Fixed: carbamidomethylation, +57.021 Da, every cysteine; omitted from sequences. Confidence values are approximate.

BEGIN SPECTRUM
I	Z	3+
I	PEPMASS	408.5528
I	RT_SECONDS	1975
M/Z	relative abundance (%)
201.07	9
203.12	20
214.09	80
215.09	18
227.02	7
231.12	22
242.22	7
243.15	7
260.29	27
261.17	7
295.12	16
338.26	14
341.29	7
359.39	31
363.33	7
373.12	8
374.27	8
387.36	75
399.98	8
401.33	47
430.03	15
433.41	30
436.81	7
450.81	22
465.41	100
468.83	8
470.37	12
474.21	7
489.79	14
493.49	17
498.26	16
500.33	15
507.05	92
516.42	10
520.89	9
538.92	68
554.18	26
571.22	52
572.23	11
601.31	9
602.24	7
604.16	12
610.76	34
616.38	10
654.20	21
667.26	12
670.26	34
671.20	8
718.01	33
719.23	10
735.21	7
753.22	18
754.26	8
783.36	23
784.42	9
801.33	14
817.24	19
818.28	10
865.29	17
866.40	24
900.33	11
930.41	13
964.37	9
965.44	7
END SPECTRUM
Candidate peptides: {"FM(+15.99)ALRDDVLK": 0.99}
Formula: C54H90N14O16S
Calculated mass: 1222.6380 Da
Precursor error: -1.2 ppm
Share of listed intensity explained: 27%
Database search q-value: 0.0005
Organism: Bacillus subtilis
Measured neutral mass: 1222.637 Da
Annotation: 242.22 is y2-H2O; 260.29 is y2; 295.12 is b2 or y5++; 338.26 is a3; 341.29 is y3-H2O; 359.39 is y3; 373.12 is y6++; 430.03 is y7++; 433.41 is b7++; 465.41 is y8++; 538.92 is y9++; 865.29 is b7; 964.37 is b8; 965.44 is b8 isotope

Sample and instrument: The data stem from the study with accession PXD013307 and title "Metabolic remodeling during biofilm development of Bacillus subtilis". This sample is of Bacillus subtilis subsp. subtilis NCIB 3610 = ATCC 6051 = DSM 10 origin. The sample: strain: NCIB 3610; material: pellicle biofilm cells; time: 32 h. Cleavage enzyme: trypsin. The method of fragmentation was HCD. Fragments were measured at unit resolution, so match them within 0.5 m/z.